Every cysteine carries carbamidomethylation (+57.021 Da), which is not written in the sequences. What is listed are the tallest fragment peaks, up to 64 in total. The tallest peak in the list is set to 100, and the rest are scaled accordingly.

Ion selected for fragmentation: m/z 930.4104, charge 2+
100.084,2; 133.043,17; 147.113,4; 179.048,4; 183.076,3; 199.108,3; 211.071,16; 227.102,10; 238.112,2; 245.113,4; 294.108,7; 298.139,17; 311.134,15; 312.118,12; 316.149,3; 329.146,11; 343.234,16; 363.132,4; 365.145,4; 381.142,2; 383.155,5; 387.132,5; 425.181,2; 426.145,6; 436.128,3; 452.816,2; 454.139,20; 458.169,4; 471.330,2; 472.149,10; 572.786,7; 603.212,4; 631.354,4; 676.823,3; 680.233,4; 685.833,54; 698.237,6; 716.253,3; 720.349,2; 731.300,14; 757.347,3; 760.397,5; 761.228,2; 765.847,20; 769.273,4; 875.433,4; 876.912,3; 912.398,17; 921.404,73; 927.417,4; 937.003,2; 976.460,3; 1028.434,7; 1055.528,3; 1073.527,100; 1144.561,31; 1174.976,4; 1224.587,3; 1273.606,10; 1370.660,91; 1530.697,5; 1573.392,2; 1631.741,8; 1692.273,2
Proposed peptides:
  (+42.01)-EGTCPEAPTDECKPVK - confident, 99%
Elemental formula: C76H122N20O30S2 | Cleavages seen: 12 of 15 | Protein's organism: Homo sapiens | Precursor neutral mass: 1858.806 Da
Ions assigned:
133.04  C(cam) immonium
147.11  y1
199.11  PT internal
211.07  b2-18
227.10  PE internal
298.14  PEA internal
312.12  b3-18
343.23  y3
387.13  CPE internal
458.17  CPEA internal
471.33  y4
472.15  b4-18
572.79  y10^2
631.35  y5
676.82  y12-18^2
685.83  y12^2
698.24  b6-18
716.25  b6
731.30  PTDECK internal
760.40  y6
765.85  y13^2
769.27  b7-18
875.43  y7
921.40  precursor-18^2
1055.53  y9-18
1073.53  y9
1144.56  y10
1273.61  y11
1370.66  y12
1530.70  y13
1631.74  y14

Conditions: Source organism: Homo sapiens. Protease: trypsin. For these spectra the fragmentation method was HCD.